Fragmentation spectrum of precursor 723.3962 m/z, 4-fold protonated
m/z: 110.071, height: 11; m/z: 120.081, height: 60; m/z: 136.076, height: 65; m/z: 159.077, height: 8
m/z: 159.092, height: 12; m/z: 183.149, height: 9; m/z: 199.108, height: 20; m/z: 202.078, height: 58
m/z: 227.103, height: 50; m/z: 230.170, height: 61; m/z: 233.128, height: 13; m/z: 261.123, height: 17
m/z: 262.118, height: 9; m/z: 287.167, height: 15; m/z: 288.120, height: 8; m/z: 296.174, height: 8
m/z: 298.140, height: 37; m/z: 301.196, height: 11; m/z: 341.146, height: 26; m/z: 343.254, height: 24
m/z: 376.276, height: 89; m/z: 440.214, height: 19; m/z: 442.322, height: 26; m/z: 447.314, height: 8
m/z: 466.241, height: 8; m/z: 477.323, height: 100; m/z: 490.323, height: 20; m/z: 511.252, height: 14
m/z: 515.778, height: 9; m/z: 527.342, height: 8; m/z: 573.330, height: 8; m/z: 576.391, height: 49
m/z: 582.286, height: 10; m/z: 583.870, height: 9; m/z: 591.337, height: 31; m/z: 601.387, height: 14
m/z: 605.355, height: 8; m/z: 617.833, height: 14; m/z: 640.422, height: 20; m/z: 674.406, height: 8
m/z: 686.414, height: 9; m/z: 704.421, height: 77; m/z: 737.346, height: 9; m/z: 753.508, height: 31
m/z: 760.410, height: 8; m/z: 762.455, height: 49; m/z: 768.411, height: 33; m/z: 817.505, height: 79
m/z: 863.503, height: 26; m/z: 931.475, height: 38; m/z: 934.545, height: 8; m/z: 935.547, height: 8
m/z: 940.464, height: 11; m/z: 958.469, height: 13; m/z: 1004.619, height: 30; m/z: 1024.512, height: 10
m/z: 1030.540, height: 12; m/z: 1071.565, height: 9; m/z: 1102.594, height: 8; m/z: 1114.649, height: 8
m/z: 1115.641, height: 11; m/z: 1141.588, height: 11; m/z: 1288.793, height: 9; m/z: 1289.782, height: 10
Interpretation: [+229.1629]-M[+15.9949]ITIIPEAPENVAAFNATGEVTK[+229.1629]
Confidence in the match: good
Alternatives: none close
PTMs: a TMT 6/10/11-plex tag on the N-terminus, oxidation on M1 and a TMT 6/10/11-plex tag on K23
Molecular formula: C123[13C]8H214N28[15N]2O40S
Monoisotopic mass: 2889.5563 Da
Mass error: -0.2 ppm
Explained intensity: 55%
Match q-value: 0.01
Order not shown by the fragments: M1-T3, P6-N16, G19-E20
Annotation: [(120.081, "F immonium"), (230.170, "cleaved tag"), (288.120, "internal TGE"), (298.140, "internal PEA"), (341.146, "internal PEN"), (376.276, "y1"), (440.214, "internal PENV"), (477.323, "y2"), (511.252, "internal PENVA"), (527.342, "b3-CH4SO"), (573.330, "b3-H2O"), (576.391, "y3"), (582.286, "internal PENVAA"), (591.337, "b3"), (640.422, "b4-CH4SO"), (686.414, "b4-H2O"), (704.421, "b4"), (753.508, "b5-CH4SO"), (762.455, "y5"), (817.505, "b5"), (863.503, "y6"), (934.545, "y7"), (935.547, "y7 iso1")]

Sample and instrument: The specimen is from Chryseobacterium sp. P567. Sample details: strain: WX1; material: cells; time: 24 h; medium: doxycycline degradation medium. The digestion used trypsin. Precursors were fragmented using HCD; instrument: Orbitrap Exploris 480.